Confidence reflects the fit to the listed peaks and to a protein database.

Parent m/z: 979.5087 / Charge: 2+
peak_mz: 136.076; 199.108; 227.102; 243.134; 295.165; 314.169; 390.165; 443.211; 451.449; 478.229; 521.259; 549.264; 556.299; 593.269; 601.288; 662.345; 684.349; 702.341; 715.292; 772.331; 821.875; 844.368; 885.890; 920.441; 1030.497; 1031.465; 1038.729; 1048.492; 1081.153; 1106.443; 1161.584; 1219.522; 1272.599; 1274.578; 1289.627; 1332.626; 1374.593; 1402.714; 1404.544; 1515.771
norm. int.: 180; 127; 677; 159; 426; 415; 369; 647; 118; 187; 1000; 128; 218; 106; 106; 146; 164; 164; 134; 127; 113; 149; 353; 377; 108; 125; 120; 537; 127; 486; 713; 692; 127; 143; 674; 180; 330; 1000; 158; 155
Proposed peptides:
#1 LEAEILQLQEELASSER [confident, 99%]
Formula: C83H140N22O32
Theoretical neutral mass: 1957.0004 Da
Precursor mass error: +1.2 ppm
Cleavages seen: 11 of 16
Species: Homo sapiens
Measured neutral mass: 1957.003 Da
Identified fragments:
mz,ion
243.134,b2
314.169,b3
443.211,b4
478.229,y4
549.264,y5
556.299,b5
662.345,y6
920.441,y8
1030.497,y9-H2O
1031.465,y9-NH3
1048.492,y9
1161.584,y10
1272.599,y11-NH3
1289.627,y11
1402.714,y12

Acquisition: Sample origin: Homo sapiens. Recorded for this sample: run type: fraction series; strain: Hep3B; material: cells; health: hepatocellular carcinoma; method: Q Exactive, data-dependent LC-MS/MS; fraction: fraction 4. Fragmented by HCD.